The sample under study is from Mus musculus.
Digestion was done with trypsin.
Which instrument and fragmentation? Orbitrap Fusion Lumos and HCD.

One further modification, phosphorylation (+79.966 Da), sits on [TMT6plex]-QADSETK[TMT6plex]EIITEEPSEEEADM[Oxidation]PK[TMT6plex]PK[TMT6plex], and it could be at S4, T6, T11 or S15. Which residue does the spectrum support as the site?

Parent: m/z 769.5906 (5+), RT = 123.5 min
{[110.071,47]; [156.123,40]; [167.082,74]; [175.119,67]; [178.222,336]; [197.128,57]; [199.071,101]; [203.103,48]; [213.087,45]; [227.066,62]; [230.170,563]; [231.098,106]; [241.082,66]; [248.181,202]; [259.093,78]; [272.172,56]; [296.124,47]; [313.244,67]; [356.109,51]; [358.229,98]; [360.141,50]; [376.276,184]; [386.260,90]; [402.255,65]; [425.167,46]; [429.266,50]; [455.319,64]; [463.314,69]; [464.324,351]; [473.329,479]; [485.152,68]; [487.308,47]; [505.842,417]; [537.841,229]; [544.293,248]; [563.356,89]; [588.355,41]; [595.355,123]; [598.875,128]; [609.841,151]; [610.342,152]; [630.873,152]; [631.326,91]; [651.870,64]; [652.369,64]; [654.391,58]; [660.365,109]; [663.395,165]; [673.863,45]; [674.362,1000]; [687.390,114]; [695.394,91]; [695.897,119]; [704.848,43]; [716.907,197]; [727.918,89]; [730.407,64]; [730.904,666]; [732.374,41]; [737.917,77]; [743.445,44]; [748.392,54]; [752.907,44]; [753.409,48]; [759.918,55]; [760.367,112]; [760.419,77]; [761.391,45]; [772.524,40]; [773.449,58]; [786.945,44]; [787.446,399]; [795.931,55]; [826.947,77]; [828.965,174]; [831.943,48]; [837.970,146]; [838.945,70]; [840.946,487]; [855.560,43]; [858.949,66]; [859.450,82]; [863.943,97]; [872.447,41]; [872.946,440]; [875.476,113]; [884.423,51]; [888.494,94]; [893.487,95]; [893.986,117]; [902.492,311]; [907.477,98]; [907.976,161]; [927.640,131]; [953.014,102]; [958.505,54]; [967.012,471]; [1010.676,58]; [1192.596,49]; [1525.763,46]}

The ion evidence from b11++ at 837.970, b12++ at 902.492 and b13++ at 967.012 matches a modified S15 and not a modification on T11. Fits S15, not T6: b8++ at 674.362, b9++ at 730.904 and b13++ at 967.012. Looking at b8++ at 674.362, b9++ at 730.904 and b13++ at 967.012, the match is with S15, not with S4. It sits on S15: [TMT6plex]-QADSETK[TMT6plex]EIITEEPS[Phospho]EEEADM[Oxidation]PK[TMT6plex]PK[TMT6plex].

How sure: confident, 99%
Interpreted peaks: {"y1 +K[TMT6plex]": 376.276, "y2 +P": 473.329, "y4 +PK[TMT6plex]": 927.640, "y4++": 464.324, "y5++ +M[Oxidation]": 537.841, "y6++ +D": 595.355, "y7++ +A": 630.873, "y8++ +E": 695.394, "y9++ +E": 759.918, "b1 +[TMT6plex]-Q": 358.229, "b2 +A": 429.266, "b3 +D": 544.293, "b4 +S": 631.326, "b5 +E": 760.367, "b7++ +TK[TMT6plex]": 609.841, "b8++ +E": 674.362, "b9++ +I": 730.904, "b10++ +I": 787.446, "b11++ +T": 837.970, "b12++ +E": 902.492, "b13++ +E": 967.012, "y2-H2O": 455.319, "y5-CH4SO": 1010.676, "y5-CH4SO++": 505.842, "y6-CH4SO++": 563.356, "y7-CH4SO++": 598.875, "y8-CH4SO++": 663.395, "y9-CH4SO++": 727.918, "y11-H3PO4++": 858.949, "y12-H3PO4++": 907.477, "b11-H2O++": 828.965, "b12-H2O++": 893.487, "b12-NH3++": 893.986, "b13-NH3++": 958.505, "a5": 732.374, "int. ET-CO": 203.103, "int. ET-H2O": 213.087, "int. ET": 231.098, "int. EE-H2O": 241.082, "int. EE": 259.093, "int. TEE": 360.141, "int. K[TMT6plex]E": 487.308, "int. ETK[TMT6plex]": 588.355, "tag ion": 230.170, "b7++ 13C": 610.342, "y8++ 13C": 695.897, "y9++ 13C": 760.419, "y11-H3PO4++ 13C": 859.450, "y12-H3PO4++ 13C": 907.976}